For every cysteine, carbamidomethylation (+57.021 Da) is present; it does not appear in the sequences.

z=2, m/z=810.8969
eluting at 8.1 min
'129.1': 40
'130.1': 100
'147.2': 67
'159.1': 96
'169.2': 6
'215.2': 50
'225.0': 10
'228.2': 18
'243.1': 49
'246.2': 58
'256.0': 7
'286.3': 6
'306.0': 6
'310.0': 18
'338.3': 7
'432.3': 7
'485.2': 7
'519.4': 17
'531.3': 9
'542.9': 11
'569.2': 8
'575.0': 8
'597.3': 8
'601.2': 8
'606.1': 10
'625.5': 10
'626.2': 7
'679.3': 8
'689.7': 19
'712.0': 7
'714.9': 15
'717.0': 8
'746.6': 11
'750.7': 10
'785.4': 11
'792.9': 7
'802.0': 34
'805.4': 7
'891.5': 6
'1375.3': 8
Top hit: ELIEGSRDDSSWVK (prob. 99%)
Modified residues: none
Molecular formula: C69H109N19O26
Calculated mass: 1619.7791 Da
Error: +0.1 ppm
Share of listed intensity explained: 79%
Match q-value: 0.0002
Order not fixed by the main ion series: I3-E4, G5-R7, D8-S10
Peak annotations: y1 at 147.2; y2 at 246.2; y3 at 432.3; y4 at 519.4; y10^2 at 569.2; y12^2 at 689.7; y13^2 at 746.6; b2 at 243.1; b4 at 485.2; b7 at 785.4; y1-18 at 129.1; y1-17 at 130.1; y2-18 at 228.2; y9-18^2 at 531.3; b3-18 at 338.3; b10-18^2 at 542.9; b12-18^2 at 679.3; a2 at 215.2; parent-18^2 at 802.0; imm(W) at 159.1

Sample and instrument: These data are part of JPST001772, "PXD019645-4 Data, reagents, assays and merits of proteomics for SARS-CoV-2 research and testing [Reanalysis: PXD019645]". The sample was digested using trypsin. Data were collected on Orbitrap Fusion Lumos. Expect fragment mass errors of up to 0.5 m/z.